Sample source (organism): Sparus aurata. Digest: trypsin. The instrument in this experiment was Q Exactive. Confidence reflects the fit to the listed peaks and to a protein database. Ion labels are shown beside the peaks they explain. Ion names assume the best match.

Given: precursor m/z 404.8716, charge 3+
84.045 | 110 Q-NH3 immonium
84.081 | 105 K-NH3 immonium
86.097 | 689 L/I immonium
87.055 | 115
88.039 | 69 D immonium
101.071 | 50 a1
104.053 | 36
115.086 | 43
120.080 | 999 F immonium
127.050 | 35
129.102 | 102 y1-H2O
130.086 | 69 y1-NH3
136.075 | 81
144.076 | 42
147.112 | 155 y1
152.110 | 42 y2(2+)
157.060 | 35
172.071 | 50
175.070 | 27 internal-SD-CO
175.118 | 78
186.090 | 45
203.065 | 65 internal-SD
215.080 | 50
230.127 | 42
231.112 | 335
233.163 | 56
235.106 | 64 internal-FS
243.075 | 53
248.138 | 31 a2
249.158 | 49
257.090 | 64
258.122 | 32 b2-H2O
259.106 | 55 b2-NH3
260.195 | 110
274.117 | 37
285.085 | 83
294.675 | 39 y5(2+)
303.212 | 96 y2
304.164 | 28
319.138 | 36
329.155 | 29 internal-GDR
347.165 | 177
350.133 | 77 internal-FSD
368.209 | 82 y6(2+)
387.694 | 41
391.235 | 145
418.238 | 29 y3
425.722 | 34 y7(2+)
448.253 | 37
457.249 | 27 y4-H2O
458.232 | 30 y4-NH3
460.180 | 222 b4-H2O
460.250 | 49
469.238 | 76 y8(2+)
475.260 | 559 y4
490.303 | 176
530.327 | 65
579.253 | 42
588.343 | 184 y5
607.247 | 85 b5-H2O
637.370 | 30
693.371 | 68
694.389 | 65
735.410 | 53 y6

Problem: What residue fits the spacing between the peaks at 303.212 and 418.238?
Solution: Delta = 115.026; match: aspartate (D) (residue mass 115.027).

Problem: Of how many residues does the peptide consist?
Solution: Length: 10 residues.

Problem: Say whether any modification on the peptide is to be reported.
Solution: None.

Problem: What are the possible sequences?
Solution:
1. QFSDFLGDRK: almost certain, 99%

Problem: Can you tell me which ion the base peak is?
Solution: Ion: F immonium. m/z: 120.080. Corresponds to the immonium ion of phenylalanine.

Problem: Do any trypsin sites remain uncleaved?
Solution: Missed cleavages: 1; C-terminal to R9.